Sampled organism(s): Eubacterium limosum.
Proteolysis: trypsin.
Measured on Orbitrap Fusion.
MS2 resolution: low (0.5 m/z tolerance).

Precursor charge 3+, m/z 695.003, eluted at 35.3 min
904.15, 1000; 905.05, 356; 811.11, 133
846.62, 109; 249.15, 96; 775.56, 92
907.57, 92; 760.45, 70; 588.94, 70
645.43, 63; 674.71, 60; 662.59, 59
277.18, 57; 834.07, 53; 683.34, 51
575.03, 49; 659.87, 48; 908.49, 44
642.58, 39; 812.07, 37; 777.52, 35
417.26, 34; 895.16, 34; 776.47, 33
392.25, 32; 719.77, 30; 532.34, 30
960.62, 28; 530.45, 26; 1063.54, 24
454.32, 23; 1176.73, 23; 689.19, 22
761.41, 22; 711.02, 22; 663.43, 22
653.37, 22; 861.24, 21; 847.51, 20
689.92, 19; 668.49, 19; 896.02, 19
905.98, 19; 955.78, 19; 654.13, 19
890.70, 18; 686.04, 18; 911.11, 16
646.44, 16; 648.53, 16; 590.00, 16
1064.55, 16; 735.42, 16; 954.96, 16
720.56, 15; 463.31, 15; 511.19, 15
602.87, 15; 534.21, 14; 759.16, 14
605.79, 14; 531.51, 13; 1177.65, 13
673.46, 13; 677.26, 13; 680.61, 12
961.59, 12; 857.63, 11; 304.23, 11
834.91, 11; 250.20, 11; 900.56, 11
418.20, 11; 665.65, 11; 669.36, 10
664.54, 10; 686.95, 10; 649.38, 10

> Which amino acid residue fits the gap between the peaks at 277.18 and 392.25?
Gap 115.07: aspartate (D), residue mass 115.03.

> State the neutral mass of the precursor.
The m/z less the proton mass (1.00728), all multiplied by 3, is 2081.987 Da.

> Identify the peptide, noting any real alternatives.
YIDAAEDRELFDDLLER
How sure: firm
Other contenders: none close

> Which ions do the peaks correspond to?
a2 249.15
b2 277.18
b3 392.25
y3 417.26
y3 13C 418.20
y7++ 454.32
y4 530.45
b9++ 532.34
b10++ 588.94
y5 645.43
y5 13C 646.44
b11++ 662.59
y6 760.45
y6 13C 761.41
y12++ 775.56
b13++ 777.52
y13++ 811.11
b14++ 834.07
y14++ 846.62
y15++ 904.15
y7 907.57
y7 13C 908.49
y16++ 960.62
b9 1063.54
b9 13C 1064.55
b10 1176.73
b10 13C 1177.65

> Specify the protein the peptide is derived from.
Carbamoyl phosphate synthase large chain (carB, A0ABT5UR16), residues 663 to 679.